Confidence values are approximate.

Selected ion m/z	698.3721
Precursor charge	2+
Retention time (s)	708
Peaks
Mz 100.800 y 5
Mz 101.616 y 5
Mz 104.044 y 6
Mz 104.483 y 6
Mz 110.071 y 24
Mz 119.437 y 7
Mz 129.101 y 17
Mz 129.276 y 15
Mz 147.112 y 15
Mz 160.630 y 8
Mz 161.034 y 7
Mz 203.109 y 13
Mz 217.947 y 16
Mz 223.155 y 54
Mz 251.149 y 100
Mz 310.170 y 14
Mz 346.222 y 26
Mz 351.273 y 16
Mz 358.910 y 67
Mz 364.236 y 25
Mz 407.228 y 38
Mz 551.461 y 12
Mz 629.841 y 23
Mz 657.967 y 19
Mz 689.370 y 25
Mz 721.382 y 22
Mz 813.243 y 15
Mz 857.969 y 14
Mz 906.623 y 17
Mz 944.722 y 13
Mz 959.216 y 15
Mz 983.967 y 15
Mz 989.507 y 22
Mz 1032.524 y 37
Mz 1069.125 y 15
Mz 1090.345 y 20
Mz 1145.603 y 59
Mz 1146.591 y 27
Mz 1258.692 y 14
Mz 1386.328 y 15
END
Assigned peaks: 147.11 (y1 +K), 310.17 (y2 +Y), 407.23 (y3 +P), 721.38 (y6 +GEK), 1032.52 (y9 +SHS), 1145.60 (y10 +I), 1258.69 (y11 +L), 629.84 (y11^2), 251.15 (b2 +HL), 364.24 (b3 +I), 989.51 (b9), 129.10 (y1-H2O), 346.22 (b3-H2O), 223.16 (a2), 689.37 (p-H2O^2), 110.07 (imm(H))
Peptide candidates: {"HLISHSGEKPYK": 0.98}
Mods: none
Chemical formula: C63H98N18O18
Calculated monoisotopic mass: 1394.7306 Da
Precursor mass error: -0.7 ppm
Share of listed intensity explained: 58%
Backbone bonds with an ion: 7 of 11
Neutral mass: 1394.730 Da

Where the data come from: Experimental condition: run type: standard. Fragmented using HCD. The peptides are synthetic standards.